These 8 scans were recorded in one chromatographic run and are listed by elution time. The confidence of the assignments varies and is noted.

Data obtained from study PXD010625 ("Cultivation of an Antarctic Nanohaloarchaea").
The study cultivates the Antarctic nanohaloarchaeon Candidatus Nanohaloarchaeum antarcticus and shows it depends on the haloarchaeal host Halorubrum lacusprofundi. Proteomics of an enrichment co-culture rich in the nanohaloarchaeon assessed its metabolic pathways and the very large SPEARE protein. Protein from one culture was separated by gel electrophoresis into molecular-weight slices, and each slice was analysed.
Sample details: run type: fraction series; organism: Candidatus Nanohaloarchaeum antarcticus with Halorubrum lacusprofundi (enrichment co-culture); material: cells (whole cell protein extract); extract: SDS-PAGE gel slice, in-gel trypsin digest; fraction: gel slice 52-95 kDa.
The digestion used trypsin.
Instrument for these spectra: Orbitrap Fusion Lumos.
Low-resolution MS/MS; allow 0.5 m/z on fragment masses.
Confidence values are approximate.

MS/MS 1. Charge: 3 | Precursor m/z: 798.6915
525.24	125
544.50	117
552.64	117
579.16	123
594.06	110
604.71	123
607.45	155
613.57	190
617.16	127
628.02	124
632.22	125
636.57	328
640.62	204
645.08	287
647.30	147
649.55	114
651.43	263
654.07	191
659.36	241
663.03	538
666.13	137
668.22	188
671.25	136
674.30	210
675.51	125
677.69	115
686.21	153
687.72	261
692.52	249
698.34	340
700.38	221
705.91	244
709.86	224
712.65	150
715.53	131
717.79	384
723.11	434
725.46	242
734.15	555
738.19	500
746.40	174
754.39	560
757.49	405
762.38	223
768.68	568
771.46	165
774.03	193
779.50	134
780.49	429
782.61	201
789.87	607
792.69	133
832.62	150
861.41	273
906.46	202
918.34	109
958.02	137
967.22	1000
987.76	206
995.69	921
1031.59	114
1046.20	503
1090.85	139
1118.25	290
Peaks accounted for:
- b13++, 544.50
- y13++, 654.07
- y15++, 717.79
- b17++, 723.11
- y16++, 768.68
- y18++, 861.41
- y19++, 918.34
- y20++, 967.22
- y21++, 995.69
- y22++, 1046.20
- y24++, 1118.25
Best match: SAGSTGPNGETGAGAETGTGDETGRR selected as M+1 (90%)
Molecular formula: C91H149N33O43; Calculated monoisotopic mass: 2392.0487 Da; Bonds covered: 10 of 25; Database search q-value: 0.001

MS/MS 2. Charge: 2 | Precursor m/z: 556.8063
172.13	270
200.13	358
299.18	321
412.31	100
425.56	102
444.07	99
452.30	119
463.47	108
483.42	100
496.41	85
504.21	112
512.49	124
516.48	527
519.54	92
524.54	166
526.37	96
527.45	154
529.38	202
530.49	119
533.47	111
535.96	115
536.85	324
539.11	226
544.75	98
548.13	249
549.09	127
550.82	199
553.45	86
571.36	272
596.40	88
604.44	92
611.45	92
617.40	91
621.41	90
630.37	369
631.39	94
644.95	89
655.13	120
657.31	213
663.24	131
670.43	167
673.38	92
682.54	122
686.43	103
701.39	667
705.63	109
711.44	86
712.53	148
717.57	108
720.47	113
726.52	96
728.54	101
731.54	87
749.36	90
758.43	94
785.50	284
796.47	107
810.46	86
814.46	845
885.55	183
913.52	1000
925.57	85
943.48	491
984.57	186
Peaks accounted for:
- a2, 172.13
- b2, 200.13
- b3, 299.18
- b4, 412.31
- b5, 483.42
- y6, 516.48
- y7, 630.37
- y7 iso1, 631.39
- y8, 701.39
- y9-H2O, 796.47
- y9, 814.46
- y10, 913.52
- y11, 984.57
Best match: (cam)-AAVLANPAGSGK (80%)

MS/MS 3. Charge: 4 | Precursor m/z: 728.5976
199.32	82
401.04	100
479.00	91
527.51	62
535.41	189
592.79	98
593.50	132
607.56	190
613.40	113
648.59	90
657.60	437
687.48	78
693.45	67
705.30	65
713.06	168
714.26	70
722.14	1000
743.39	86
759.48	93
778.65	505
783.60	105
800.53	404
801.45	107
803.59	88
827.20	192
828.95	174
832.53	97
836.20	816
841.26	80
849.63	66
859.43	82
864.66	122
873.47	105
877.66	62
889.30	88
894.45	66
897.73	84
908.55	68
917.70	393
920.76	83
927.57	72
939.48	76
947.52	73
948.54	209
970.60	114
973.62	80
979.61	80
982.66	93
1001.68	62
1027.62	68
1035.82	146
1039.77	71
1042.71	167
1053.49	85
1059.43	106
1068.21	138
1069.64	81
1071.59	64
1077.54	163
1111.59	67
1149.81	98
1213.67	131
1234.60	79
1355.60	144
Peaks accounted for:
- a2, 199.32
- y8++, 479.00
- y9++, 535.41
- y10++, 592.79
- b5, 613.40
- y11++, 657.60
- y17+++, 693.45
- y12++, 722.14
- b6-NH3, 759.48
- y13++, 778.65
- y14-H2O++, 827.20
- y14++, 836.20
- y7, 859.43
- y15-H2O++, 908.55
- y15++, 917.70
- y8-NH3, 939.48
- b8, 948.54
- y17++, 1039.77
- y18++, 1068.21
- y9, 1069.64
- b9, 1077.54
- y19++, 1149.81
- b11, 1355.60
Best match: LLEQEYGDEYDIEEDIPRVEDRGK selected as M+1 (99%)
Molecular formula: C125H192N32O48; Calculated monoisotopic mass: 2909.3567 Da; Bonds covered: 13 of 23; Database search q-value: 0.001

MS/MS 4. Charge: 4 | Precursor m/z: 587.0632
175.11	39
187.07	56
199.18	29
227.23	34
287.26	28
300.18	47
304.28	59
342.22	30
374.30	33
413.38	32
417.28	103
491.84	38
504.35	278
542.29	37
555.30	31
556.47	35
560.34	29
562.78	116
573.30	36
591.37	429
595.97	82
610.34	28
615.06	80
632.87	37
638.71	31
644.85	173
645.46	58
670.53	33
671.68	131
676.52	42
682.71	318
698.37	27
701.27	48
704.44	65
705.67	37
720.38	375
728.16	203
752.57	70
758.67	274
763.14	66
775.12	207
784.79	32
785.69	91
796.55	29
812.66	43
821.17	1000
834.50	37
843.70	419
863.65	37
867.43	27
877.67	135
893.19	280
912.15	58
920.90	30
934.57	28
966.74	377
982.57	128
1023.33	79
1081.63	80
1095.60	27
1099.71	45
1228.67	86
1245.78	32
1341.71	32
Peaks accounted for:
- y1, 175.11
- b2, 187.07
- b3, 300.18
- y2, 304.28
- b4, 413.38
- y3, 417.28
- y4, 504.35
- b5, 560.34
- y14+++, 562.78
- y5-H2O, 573.30
- y5, 591.37
- y15+++, 595.97
- y16+++, 644.85
- y17+++, 682.71
- y6, 704.44
- y18+++, 720.38
- y19+++, 758.67
- y13++, 775.12
- b7, 796.55
- b14++, 821.17
- y14++, 843.70
- b15++, 877.67
- y15++, 893.19
- y8, 934.57
- y16++, 966.74
- y17++, 1023.33
- b9-H2O, 1081.63
- b9, 1099.71
- y11-NH3, 1228.67
- y11, 1245.78
Best match: ADLLFVHFRPTLDDLSSIER selected as M+1 (99%)
Molecular formula: C106H166N28O32; Calculated monoisotopic mass: 2343.2223 Da; Bonds covered: 15 of 19; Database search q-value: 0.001

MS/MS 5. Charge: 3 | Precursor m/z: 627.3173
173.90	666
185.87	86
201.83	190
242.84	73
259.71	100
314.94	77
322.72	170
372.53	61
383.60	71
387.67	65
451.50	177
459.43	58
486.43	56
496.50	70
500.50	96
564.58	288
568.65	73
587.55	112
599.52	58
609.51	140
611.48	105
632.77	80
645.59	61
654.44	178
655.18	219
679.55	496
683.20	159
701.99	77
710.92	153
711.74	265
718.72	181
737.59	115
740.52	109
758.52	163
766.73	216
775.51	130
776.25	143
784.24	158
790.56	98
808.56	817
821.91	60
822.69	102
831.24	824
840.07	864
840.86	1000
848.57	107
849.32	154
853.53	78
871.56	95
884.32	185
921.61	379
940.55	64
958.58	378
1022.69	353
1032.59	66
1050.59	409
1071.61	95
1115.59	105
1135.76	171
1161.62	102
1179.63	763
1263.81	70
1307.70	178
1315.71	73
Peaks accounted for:
- y3, 451.50
- b4, 459.43
- y4, 564.58
- y10-H2O++, 645.59
- y10++, 654.44
- y5, 679.55
- y11-H2O++, 701.99
- y11++, 710.92
- y12-H2O++, 766.73
- y12++, 775.51
- y6-H2O, 790.56
- y6, 808.56
- y13-H2O++, 831.24
- y13++, 840.07
- y7, 921.61
- b8-H2O, 940.55
- b8, 958.58
- y8-H2O, 1032.59
- y8, 1050.59
- b9, 1071.61
- y9, 1179.63
- y10, 1307.70
- b11, 1315.71
Best match: SIEELKEEIEDLEFR selected as M+1 (99%)
Molecular formula: C82H131N19O31; Calculated monoisotopic mass: 1877.9258 Da; Bonds covered: 11 of 14; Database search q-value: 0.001

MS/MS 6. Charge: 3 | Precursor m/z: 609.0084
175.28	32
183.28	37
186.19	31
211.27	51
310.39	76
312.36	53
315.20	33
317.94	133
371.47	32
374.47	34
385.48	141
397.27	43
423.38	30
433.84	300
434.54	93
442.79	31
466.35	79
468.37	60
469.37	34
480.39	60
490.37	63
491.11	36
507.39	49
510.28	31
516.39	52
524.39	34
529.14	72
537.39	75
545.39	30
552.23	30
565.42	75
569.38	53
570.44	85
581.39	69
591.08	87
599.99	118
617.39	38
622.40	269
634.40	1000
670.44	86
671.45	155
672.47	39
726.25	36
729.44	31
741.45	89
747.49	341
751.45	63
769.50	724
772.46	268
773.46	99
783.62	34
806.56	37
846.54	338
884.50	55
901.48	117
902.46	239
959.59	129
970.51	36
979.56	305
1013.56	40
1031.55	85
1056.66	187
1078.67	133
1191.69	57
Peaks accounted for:
- y1, 175.28
- y6++, 317.94
- y7++, 374.47
- b7++, 385.48
- b8++, 433.84
- y9++, 480.39
- b9++, 490.37
- b5, 565.42
- y6-NH3, 617.39
- b6, 622.40
- y6, 634.40
- b13-H2O++ or y13-H2O++, 671.45
- y7-H2O, 729.44
- a7, 741.45
- y7, 747.49
- b7-H2O, 751.45
- b7, 769.50
- y8, 846.54
- y9, 959.59
- b9, 979.56
- y10, 1056.66
- b10, 1078.67
- b11, 1191.69
Best match: (cam)-HASLVGFPLVLPAYAGR (40%) / H(cam)ASLVGFPLVLPAYAGR (35%)
The doubt is over which residue is modified.

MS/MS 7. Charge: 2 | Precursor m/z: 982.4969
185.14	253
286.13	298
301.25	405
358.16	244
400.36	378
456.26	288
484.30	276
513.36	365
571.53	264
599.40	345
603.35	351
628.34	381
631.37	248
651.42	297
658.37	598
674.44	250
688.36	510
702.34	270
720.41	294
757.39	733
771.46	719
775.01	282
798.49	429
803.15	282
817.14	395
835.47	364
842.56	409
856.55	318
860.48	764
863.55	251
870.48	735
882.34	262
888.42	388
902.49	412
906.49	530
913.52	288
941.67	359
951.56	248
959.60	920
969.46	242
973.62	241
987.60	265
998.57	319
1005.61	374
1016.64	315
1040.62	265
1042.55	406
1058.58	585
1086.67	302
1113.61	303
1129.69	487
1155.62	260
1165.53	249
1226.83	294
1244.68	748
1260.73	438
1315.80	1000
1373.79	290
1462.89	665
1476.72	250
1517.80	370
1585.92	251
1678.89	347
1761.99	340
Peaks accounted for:
- b2, 185.14
- b3, 286.13
- b5-H2O, 484.30
- b6-H2O, 631.37
- y12++, 658.37
- y6, 688.36
- b7-H2O, 702.34
- b7, 720.41
- b15++, 817.14
- b8, 835.47
- y7, 860.48
- b9, 906.49
- y8, 959.60
- precursor-H2O++, 973.62
- b10-H2O, 987.60
- b10, 1005.61
- y9-H2O, 1040.62
- y9, 1058.58
- y10, 1129.69
- y11, 1244.68
- y12, 1315.80
- y13, 1462.89
- b14, 1517.80
- y15, 1678.89
- b16, 1761.99
Best match: LATSEFADAVVD(cam)KIDELA (55%) / LATSEFADAVVDKID(cam)ELA (15%)
The doubt is over which residue is modified.

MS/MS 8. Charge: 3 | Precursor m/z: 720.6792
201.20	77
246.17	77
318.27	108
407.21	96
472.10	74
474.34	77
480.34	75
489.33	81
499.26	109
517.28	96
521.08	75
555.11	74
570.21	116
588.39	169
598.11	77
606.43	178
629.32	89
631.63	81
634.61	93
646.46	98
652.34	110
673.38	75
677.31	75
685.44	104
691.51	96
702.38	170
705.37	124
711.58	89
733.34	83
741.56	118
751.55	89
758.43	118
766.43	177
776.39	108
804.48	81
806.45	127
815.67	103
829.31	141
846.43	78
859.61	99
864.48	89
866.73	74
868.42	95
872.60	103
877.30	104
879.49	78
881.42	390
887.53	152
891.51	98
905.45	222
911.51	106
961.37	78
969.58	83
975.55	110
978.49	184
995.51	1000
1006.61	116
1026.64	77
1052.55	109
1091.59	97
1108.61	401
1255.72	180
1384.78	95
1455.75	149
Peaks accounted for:
- y2, 246.17
- b4, 407.21
- y4, 480.34
- b5-H2O, 517.28
- y9++, 555.11
- b6-H2O, 588.39
- b6, 606.43
- y5, 652.34
- a7, 677.31
- b7, 705.37
- b8-H2O, 758.43
- y6, 766.43
- b8, 776.39
- y14-H2O++, 804.48
- y7-NH3, 864.48
- y15-H2O++, 868.42
- y7, 881.42
- b9, 905.45
- y8-NH3, 978.49
- y8, 995.51
- b10, 1052.55
- y9-NH3, 1091.59
- y9, 1108.61
- y10, 1255.72
- y11, 1384.78
- y12, 1455.75
Best match: STFAQAVAEFLNDND(cam)YAVK (85%)
Molecular formula: C96H142N24O33; Calculated monoisotopic mass: 2159.0171 Da; Bonds covered: 12 of 18; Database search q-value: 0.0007